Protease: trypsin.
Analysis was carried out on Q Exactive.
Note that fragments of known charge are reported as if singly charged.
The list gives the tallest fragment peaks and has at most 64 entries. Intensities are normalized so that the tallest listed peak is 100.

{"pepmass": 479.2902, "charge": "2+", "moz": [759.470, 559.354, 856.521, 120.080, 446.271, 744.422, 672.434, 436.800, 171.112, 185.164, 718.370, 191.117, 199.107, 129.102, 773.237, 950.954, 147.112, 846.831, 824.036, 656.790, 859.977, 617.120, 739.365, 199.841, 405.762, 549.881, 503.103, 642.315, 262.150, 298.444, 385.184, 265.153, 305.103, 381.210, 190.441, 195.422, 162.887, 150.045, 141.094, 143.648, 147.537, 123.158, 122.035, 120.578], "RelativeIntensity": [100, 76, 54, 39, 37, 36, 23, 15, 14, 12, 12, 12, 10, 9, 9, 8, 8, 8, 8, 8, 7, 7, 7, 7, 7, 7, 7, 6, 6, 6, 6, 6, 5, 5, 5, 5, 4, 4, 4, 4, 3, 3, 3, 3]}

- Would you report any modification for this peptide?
  No modification to report.

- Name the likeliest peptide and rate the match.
  * TPSILALSR [99%]

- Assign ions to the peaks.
  171.112 [a2], 199.107 [b2], 262.150 [y2], 381.210 [b4-H2O], 446.271 [y4], 559.354 [y5], 672.434 [y6], 759.470 [y7], 856.521 [y8]

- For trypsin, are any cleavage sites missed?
  No missed cleavages.

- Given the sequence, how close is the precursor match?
  Calculated m/z 479.2900 implies an error of +0.4 ppm.

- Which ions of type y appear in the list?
  y2, y4, y5, y6, y7 and y8.